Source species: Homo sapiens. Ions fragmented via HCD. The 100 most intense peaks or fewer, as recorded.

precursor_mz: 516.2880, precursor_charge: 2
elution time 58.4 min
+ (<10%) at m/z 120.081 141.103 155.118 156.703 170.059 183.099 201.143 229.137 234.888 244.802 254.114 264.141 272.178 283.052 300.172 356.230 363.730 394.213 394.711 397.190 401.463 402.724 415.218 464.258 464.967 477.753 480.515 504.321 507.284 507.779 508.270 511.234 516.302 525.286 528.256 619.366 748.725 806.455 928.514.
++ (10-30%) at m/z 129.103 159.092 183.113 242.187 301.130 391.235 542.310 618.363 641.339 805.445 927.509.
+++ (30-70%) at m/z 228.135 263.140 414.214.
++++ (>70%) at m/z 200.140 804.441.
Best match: NLWNLKPF
Assignment confidence: confident, 98%
Alternative assignments: nothing close
Mods: none; Calculated mass: 1030.5600 Da; Error: +1.4 ppm; Intensity explained: 85%; Bond coverage: 5 of 7; Protein's organism: Homo sapiens; Order taken from the database: N1-L2, P7-F8
Matched peaks: immonium F at 120.081 | immonium W at 159.092 | a2+ at 200.140 | a2+ M+1 at 201.143 | b2+ at 228.135 | b2+ M+1 at 229.137 | int LK at 242.187 | y2+ at 263.140 | y2+ M+1 at 264.141 | int LW-CO at 272.178 | int LW at 300.172 | int WN at 301.130 | int NLK at 356.230 | y3+ at 391.235 | y6-NH3++ at 394.213 | y6-NH3++ M+1 at 394.711 | b3-NH3+ at 397.190 | y6++ at 402.724 | b3+ at 414.214 | b3+ M+1 at 415.218 | y4+ at 504.321 | precursor-H2O++ at 507.284 | precursor-NH3++ at 507.779 | b4-NH3+ at 511.234 | b4+ at 528.256 | int WNLK at 542.310 | y5+ at 618.363 | y5+ M+1 at 619.366 | b5+ at 641.339 | y6+ at 804.441 | y6+ M+1 at 805.445 | y6+ M+2 at 806.455